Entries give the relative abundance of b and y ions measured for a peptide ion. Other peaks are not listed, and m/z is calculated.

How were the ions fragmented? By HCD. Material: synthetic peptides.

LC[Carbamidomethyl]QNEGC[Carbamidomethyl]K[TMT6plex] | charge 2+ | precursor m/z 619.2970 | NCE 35
593.33 (100)(y3+)  836.41 (51)(y5+)  376.28 (46)(y1+)  722.37 (36)(y4+)  274.12 (33)(b2+)  964.47 (31)(y6+)  536.31 (28)(y2+)  402.18 (5)(b3+)
516.22 (3)(b4+)  562.75 (3)(y7++)  645.27 (3)(b5+)  482.74 (1)(y6++)

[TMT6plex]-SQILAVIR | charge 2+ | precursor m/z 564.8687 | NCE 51
445.26 (100)(b2+)  558.34 (80)(b3+)  175.12 (68)(y1+)  671.43 (48)(b4+)  317.20 (27)(b1+)  742.47 (16)(b5+)  288.20 (8)(y2+)  458.31 (5)(y4+)
571.39 (5)(y5+)  387.27 (4)(y3+)  812.54 (2)(y7+)  684.48 (1)(y6+)

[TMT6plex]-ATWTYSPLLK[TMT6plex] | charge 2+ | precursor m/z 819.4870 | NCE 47
301.21 (100)(b1+)  402.26 (77)(b2+)  376.28 (57)(y1+)  689.38 (25)(b4+)  489.36 (24)(y2+)  588.33 (24)(b3+)  699.50 (18)(y4+)  852.45 (8)(b5+)
939.48 (6)(b6+)  602.44 (5)(y3+)  786.53 (5)(y5+)  949.59 (1)(y6+)

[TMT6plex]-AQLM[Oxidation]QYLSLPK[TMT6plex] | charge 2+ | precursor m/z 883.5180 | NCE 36
473.33 (100)(y2+)  429.27 (29)(b2+)  542.35 (18)(b3+)  673.44 (18)(y4+)  301.21 (16)(b1+)  376.28 (13)(y1+)  586.41 (12)(y3+)  786.53 (10)(y5+)
949.59 (8)(y6+)  817.44 (7)(b5+)  980.51 (6)(b6+)  1180.62 (6)(b8+)  1077.65 (5)(y7+)  689.39 (4)(b4+)  1093.59 (4)(b7+)  1293.71 (3)(b9+)
1224.69 (1)(y8+)

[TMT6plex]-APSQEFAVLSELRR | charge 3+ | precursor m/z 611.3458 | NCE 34
175.12 (100)(y1+)  742.39 (89)(b5+)  766.41 (71)(y13++)  301.21 (70)(b1+)  222.66 (53)(y3++)  545.82 (48)(y9++)  829.46 (48)(b13++)  613.35 (39)(b4+)
660.38 (28)(y5+)  960.50 (27)(b7+)  387.24 (22)(y6++)  773.46 (21)(y6+)  436.77 (16)(y7++)  485.29 (13)(b3+)  889.46 (13)(b6+)  444.30 (12)(y3+)
472.29 (12)(y8++)  330.69 (11)(y5++)  1059.57 (9)(b8+)  573.35 (8)(y4+)  872.53 (8)(y7+)  610.34 (6)(y10++)  943.57 (6)(y8+)  287.18 (5)(y4++)
717.89 (4)(y12++)  331.22 (2)(y2+)  398.26 (2)(b2+)  1090.64 (2)(y9+)  1388.73 (2)(b11+)  166.11 (1)(y2++)

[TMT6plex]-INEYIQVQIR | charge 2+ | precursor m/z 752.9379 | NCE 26
1162.62 (100)(y9+)  343.25 (94)(b1+)  175.12 (57)(y1+)  990.55 (49)(b6+)  862.49 (48)(b5+)  749.40 (43)(b4+)  586.34 (39)(b3+)  919.54 (38)(y7+)
1089.61 (37)(b7+)  1217.67 (29)(b8+)  1330.76 (27)(b9+)  643.39 (17)(y5+)  756.47 (17)(y6+)  457.30 (16)(b2+)  1048.58 (15)(y8+)  515.33 (12)(y4+)
416.26 (10)(y3+)  288.20 (9)(y2+)

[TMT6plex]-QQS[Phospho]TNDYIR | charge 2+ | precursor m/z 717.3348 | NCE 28
451.27 (100)(y3+)  175.12 (61)(y1+)  358.23 (38)(b1+)  983.40 (38)(b6+)  781.38 (37)(y6+)  486.29 (22)(b2+)  1259.55 (14)(b8+)  288.20 (11)(y2+)
680.34 (11)(y5+)  1146.47 (11)(b7+)  566.29 (10)(y4+)  948.38 (5)(y7+)

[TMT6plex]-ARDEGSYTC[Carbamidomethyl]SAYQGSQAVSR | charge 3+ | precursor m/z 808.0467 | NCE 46
175.12 (100)(y1+)  704.37 (75)(y7+)  286.67 (57)(b3++)  995.49 (44)(y9+)  832.43 (43)(y8+)  504.75 (42)(b7++)  262.15 (38)(y2+)  432.26 (36)(y4+)
635.29 (33)(b9++)  423.22 (32)(b6++)  572.34 (32)(b3+)  678.81 (29)(b10++)  1066.53 (28)(y10+)  361.22 (25)(y3+)  845.43 (25)(b6+)  229.16 (21)(b2++)
647.35 (20)(y6+)  1153.56 (19)(y11+)  351.19 (18)(b4++)  560.32 (18)(y5+)  301.21 (17)(b1+)  1008.49 (17)(b7+)  714.32 (16)(b11++)  758.40 (14)(b5+)
457.31 (13)(b2+)  701.38 (13)(b4+)  1109.54 (13)(b8+)  379.70 (12)(b5++)  1313.59 (11)(y12+)

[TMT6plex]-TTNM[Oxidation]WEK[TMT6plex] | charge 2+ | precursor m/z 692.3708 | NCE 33
376.28 (100)(y1+)  331.22 (70)(b1+)  691.40 (44)(y3+)  505.32 (38)(y2+)  546.31 (38)(b3+)  432.27 (31)(b2+)  693.34 (26)(b4+)  1008.47 (18)(b6+)
1053.52 (11)(y6+)  952.48 (8)(y5+)  838.43 (7)(y4+)  879.42 (7)(b5+)

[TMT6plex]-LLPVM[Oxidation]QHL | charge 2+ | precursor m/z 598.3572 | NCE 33
269.16 (100)(y2+)  456.34 (82)(b2+)  652.46 (65)(b4+)  927.55 (61)(b6+)  532.81 (57)(b7++)  799.49 (43)(b5+)  343.25 (25)(b1+)  740.38 (17)(y6+)
397.22 (8)(y3+)  544.25 (8)(y4+)  853.46 (8)(y7+)  553.39 (5)(b3+)

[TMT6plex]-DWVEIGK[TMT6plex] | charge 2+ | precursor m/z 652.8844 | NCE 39
345.20 (100)(b1+)  759.39 (79)(b4+)  433.30 (70)(y2+)  531.28 (57)(b2+)  675.42 (54)(y4+)  546.38 (50)(y3+)  630.34 (43)(b3+)  774.49 (31)(y5+)
960.57 (28)(y6+)  872.47 (24)(b5+)  376.28 (20)(y1+)  929.49 (8)(b6+)